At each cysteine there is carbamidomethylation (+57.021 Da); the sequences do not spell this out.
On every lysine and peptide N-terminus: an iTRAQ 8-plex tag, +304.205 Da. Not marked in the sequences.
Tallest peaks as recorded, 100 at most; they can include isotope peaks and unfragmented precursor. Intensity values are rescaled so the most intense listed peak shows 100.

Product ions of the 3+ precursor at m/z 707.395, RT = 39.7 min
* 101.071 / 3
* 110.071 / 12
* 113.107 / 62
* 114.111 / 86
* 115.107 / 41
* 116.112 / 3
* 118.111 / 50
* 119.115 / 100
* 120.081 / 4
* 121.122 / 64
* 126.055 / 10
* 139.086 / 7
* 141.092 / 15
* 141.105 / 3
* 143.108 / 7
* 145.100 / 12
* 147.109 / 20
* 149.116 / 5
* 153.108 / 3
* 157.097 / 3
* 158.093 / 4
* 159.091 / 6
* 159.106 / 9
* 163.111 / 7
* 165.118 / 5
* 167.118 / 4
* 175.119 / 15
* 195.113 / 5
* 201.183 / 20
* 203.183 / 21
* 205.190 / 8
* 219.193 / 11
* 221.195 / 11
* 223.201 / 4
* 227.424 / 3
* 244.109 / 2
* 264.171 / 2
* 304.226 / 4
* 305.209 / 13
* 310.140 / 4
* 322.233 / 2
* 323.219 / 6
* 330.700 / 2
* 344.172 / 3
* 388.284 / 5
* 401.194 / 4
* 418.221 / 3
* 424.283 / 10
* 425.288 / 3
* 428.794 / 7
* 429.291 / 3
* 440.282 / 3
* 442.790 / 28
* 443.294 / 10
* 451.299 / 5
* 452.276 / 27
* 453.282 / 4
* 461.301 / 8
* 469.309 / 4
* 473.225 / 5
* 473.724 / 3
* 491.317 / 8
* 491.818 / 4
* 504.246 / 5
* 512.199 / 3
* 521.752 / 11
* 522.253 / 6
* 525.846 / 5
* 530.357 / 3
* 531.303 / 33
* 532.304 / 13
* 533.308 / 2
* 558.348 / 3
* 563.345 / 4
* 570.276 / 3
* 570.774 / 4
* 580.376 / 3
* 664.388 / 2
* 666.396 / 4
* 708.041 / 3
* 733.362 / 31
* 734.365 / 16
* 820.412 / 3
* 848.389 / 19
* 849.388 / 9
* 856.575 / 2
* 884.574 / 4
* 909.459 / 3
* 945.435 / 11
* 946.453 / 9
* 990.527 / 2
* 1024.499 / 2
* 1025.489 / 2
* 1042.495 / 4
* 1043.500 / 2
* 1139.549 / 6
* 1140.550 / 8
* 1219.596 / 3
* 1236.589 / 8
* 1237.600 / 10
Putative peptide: FKPPPPN[Deamidated]SDIGWR
Assignment confidence: 99%
Mods: deamidation on N7 | Formula: C85[13C]14H150N24[15N]2O25 | Monoisotopic mass: 2119.1676 Da | Explained intensity: 71% | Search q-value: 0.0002 | Observed mass: 2119.163 Da | Order taken from the database: S8-D9, G11-W12
Matched peaks: tag reporter (119.115), tag reporter (114.111), tag reporter (121.122), tag reporter (113.107), tag reporter (118.111), tag reporter (115.107), y4 (531.303), y6 (733.362), b2++ (442.790), b1 (452.276), y7 (848.389), y6 isotope (734.365), y1 (175.119), y4 isotope (532.304), y8 (945.435), y9++ (521.752), b2++ isotope (443.294), y11 isotope (1237.600), a1 (424.283), y7 isotope (849.388), y11 (1236.589), b3++ (491.317), y10 isotope (1140.550), y10 (1139.549), Imm-W (159.091), y9++ isotope (522.253), internal PP (195.113), y8++ (473.225), internal PPPPN[Deamidated] (504.246), internal PP-CO (167.118), y9 (1042.495), y1-NH3 (158.093), internal PPN[Deamidated] (310.140), b1 isotope (453.282), y3-NH3 (401.194), y10++ isotope (570.774), b3++ isotope (491.818), b2 (884.574), internal PPN[Deamidated]SD (512.199), a1 isotope (425.288), y3 (418.221), internal KP (530.357), y10++ (570.276), y2-NH3 (344.172), tag reporter (116.112), y8++ isotope (473.724), internal GW (244.109), y9 isotope (1043.500), y4 2nd isotope (533.308), a2 (856.575), y9-H2O (1024.499)

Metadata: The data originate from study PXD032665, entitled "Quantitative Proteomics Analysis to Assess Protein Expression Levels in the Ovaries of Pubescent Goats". The sample was taken from Capra hircus. Recorded for this sample: strain: Anhui white goat; material: ovary; itraq mix: prepubertal and pubertal ovaries. Digested with trypsin. MS instrument: Q Exactive HF.